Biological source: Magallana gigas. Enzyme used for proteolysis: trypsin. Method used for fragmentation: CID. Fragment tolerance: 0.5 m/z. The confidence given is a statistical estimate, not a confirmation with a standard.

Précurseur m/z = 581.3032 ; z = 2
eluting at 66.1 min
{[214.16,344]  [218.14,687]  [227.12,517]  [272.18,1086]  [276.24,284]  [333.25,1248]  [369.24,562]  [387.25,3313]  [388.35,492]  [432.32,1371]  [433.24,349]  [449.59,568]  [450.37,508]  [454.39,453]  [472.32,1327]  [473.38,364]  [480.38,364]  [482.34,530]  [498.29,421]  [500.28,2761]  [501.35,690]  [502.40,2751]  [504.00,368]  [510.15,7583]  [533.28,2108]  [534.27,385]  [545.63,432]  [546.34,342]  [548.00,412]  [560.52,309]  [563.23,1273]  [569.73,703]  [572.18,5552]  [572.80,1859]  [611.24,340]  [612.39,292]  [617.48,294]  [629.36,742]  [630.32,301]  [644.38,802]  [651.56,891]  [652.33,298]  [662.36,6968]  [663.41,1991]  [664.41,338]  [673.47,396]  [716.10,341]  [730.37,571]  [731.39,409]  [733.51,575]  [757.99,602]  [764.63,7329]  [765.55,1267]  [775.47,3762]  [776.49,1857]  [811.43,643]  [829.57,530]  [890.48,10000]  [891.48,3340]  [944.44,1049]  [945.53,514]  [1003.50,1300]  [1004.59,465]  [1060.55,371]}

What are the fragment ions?
m/z 218.14: y2
m/z 333.25: y3
m/z 432.32: y4
m/z 533.28: y5
m/z 662.36: y6
m/z 775.47: y7
m/z 890.48: y8
m/z 1003.50: y9
m/z 502.40: y9^2+
m/z 1060.55: y10
m/z 272.18: b3
m/z 387.25: b4
m/z 500.28: b5
m/z 629.36: b6
m/z 730.37: b7
m/z 829.57: b8
m/z 944.44: b9
m/z 644.38: y6-H2O
m/z 369.24: b4-H2O
m/z 482.34: b5-H2O
m/z 611.24: b6-H2O
m/z 811.43: b8-H2O
m/z 472.32: a5
m/z 572.18: prec-H2O^2+
m/z 433.24: y4 13C
m/z 501.35: b5 13C
m/z 534.27: y5 13C
m/z 630.32: b6 13C
m/z 663.41: y6 13C
m/z 776.49: y7 13C
m/z 891.48: y8 13C
m/z 945.53: b9 13C
m/z 1004.59: y9 13C

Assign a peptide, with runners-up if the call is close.
TGIDIETVDAK
Estimated confidence: confident

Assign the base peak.
m/z 890.48 is assigned as y8, that is, the last 8 residues (DIETVDAK), charge 1+.

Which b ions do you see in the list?
b3, b4, b5, b6, b7, b8 and b9.